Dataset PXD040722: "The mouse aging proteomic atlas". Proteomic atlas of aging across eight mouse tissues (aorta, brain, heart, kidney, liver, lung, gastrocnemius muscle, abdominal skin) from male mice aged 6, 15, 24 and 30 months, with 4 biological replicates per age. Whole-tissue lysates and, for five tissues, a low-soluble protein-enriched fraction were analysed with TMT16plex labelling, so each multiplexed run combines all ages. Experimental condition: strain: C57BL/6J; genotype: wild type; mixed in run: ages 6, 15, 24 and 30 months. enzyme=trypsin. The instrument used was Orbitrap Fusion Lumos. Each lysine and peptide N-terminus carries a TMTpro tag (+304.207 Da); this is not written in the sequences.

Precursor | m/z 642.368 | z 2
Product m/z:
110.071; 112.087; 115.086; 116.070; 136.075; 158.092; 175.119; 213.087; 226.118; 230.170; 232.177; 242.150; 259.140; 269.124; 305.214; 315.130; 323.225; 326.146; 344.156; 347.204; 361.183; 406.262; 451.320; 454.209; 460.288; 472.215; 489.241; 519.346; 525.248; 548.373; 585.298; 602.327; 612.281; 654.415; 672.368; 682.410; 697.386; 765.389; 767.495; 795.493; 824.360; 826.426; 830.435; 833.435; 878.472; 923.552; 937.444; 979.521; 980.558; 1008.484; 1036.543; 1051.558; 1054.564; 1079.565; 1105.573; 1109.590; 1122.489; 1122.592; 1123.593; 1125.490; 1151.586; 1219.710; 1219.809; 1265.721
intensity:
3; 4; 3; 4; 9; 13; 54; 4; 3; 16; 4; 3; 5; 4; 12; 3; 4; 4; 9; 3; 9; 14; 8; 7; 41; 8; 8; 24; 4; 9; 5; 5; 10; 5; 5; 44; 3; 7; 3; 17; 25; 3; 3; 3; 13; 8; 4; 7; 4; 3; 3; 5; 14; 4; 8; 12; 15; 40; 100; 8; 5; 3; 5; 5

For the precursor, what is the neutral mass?
M = (m/z − 1.00728) × 2 = 1282.721 Da.

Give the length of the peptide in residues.
It contains 8 residues.

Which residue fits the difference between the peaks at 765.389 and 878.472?
Taking the difference yields 113.083, in agreement with leucine or isoleucine (L/I), residue mass 113.084.

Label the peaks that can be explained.
y1+ 175.119, y3+ 361.183, y4+ 489.241, y5+ 602.327, y6+ 765.389, y7+ 878.472, b1+ 406.262, b2+ 519.346, b3+ 682.410, b4+ 795.493, b5+ 923.552, y1-NH3+ 158.092, y3-NH3+ 344.156, y4-NH3+ 472.215, y5-NH3+ 585.298, a3+ 654.415, a4+ 767.495, internal-QGE 315.130, imm(R-NH3) 112.087, imm(Y) 136.075, tag ion 305.214

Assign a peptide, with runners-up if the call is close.
TLYIQGER
Est. probability: 99%

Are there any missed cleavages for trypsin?
There are none.

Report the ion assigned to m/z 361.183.
The peak at m/z 361.183 belongs to y3+, i.e. the last 3 residues (GER), charge 1+.

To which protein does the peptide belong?
Arf-GAP with Rho-GAP domain, ANK repeat and PH domain-containing protein 1 (Arap1, Q4LDD4), residues 933 to 940.